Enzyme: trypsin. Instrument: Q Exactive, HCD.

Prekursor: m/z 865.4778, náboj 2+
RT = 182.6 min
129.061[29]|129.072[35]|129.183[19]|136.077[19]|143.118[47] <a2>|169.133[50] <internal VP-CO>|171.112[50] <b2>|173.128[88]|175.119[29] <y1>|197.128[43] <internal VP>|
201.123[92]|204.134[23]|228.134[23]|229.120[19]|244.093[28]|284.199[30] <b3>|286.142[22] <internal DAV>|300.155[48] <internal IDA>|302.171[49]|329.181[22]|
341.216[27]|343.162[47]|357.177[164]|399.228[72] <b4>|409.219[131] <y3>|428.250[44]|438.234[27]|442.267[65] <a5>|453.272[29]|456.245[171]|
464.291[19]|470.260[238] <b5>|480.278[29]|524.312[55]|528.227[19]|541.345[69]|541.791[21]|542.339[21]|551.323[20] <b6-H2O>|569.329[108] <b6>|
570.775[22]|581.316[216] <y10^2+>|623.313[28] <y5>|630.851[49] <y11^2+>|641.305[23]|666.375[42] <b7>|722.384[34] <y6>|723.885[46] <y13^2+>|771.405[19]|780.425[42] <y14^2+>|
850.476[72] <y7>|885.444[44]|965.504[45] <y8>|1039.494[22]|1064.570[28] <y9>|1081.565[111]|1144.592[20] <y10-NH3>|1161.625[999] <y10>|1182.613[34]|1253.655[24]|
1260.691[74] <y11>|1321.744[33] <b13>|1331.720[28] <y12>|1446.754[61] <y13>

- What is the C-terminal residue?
  Residue: arginine (R).

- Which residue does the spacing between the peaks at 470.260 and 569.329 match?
  Measured gap 99.069 versus residue mass 99.068: a match to valine (V).

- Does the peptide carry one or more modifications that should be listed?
  Nope.

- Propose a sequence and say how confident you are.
  1. GLIDAVPVDKVVDFSR, probability 0.99

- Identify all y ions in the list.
  y1, y3, y5, y6, y7, y8, y9, y10, y11, y12, y13 and y14.

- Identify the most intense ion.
  The peak at m/z 1161.625 is y10: the last 10 residues (PVDKVVDFSR), charge 1+.